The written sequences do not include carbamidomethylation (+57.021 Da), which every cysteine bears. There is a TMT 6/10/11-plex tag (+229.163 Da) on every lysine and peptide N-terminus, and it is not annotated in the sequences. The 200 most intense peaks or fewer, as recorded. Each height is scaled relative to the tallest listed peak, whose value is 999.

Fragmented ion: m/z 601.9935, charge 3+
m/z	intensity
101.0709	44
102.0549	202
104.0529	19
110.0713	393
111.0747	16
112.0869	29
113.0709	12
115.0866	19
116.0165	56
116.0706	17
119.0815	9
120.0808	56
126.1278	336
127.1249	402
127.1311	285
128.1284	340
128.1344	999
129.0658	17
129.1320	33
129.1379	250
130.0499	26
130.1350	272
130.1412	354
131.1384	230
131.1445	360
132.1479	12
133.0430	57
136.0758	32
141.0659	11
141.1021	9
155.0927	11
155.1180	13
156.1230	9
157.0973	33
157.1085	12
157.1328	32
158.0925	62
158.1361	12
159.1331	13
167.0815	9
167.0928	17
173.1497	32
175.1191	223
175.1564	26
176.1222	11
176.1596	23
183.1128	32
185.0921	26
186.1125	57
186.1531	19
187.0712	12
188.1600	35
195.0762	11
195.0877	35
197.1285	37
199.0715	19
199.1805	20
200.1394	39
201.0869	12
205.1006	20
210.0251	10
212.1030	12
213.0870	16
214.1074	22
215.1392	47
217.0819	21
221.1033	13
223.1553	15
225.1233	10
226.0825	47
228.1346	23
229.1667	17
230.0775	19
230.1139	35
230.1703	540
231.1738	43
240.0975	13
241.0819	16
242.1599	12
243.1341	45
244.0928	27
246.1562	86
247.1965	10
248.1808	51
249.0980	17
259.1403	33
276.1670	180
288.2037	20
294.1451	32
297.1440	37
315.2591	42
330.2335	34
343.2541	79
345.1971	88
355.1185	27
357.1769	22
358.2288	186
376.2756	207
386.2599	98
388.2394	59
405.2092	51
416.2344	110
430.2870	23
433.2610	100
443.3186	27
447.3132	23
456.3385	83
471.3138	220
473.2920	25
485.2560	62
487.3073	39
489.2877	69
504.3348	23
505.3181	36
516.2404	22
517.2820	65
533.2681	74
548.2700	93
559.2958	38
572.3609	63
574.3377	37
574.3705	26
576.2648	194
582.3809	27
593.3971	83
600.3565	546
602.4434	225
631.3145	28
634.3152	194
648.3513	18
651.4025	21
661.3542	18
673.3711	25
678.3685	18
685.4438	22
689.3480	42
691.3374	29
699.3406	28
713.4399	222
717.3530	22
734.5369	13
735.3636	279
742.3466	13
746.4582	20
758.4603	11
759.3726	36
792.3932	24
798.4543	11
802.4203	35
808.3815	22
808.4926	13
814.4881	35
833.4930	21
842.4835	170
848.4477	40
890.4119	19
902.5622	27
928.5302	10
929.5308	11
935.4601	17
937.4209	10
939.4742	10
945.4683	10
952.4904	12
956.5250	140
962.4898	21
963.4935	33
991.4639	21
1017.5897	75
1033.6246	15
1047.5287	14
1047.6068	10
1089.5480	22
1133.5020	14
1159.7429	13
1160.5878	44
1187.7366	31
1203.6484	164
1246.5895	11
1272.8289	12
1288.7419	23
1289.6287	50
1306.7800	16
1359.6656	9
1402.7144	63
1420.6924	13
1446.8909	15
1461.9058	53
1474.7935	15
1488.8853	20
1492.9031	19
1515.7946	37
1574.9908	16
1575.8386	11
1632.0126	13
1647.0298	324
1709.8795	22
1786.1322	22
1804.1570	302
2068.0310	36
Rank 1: QLELENLTTQETR [almost certain, 99%]
Mods: only the fixed ones
Monoisotopic mass: 1802.9577 Da
Precursor mass error: +0.5 ppm
Matched intensity: 56%
Backbone bonds with an ion: 12 of 12
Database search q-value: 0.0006
Order not shown by the fragments: none
What each peak is:
101.0709 → immonium Q
102.0549 → immonium E
112.0869 → immonium R-NH3
126.1278 → reporter
127.1249 → reporter
127.1311 → reporter
128.1284 → reporter
128.1344 → reporter
129.1320 → reporter
129.1379 → reporter
130.1350 → reporter
130.1412 → reporter
131.1384 → reporter
131.1445 → reporter
132.1479 → reporter M+1
157.1085 → y(1)-H2O
158.0925 → y(1)-NH3
175.1191 → y(1)
176.1222 → y(1) M+1
230.1703 → intact tag
231.1738 → intact tag M+1
259.1403 → y(2)-NH3
276.1670 → y(2)
330.2335 → a(1)
357.1769 → internal LEN
358.2288 → b(1)
405.2092 → y(3)
443.3186 → a(2)
471.3138 → b(2)
516.2404 → y(4)-NH3
533.2681 → y(4)
572.3609 → a(3)
600.3565 → b(3)
634.3152 → y(5)
685.4438 → a(4)
713.4399 → b(4)
717.3530 → y(6)-H2O
735.3636 → y(6)
814.4881 → a(5)
842.4835 → b(5)
848.4477 → y(7)
928.5302 → a(6)
929.5308 → a(6) M+1
945.4683 → y(8)-NH3
956.5250 → b(6)
962.4898 → y(8)

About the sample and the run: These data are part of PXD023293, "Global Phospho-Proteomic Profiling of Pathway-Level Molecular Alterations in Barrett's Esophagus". This sample is of Homo sapiens origin. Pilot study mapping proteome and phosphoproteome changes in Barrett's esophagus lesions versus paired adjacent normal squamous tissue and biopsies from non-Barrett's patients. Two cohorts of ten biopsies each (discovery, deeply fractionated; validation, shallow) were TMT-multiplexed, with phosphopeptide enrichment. Conditions of this sample: material: esophageal biopsy; multiplexed: Barrett's esophagus, paired adjacent normal and non-Barrett's control biopsies. The protein sample was treated with trypsin for digestion. The data come from Q Exactive HF-X. Peaks come from MaxQuant's processed lists, in which most multiply charged fragments are given as 1+.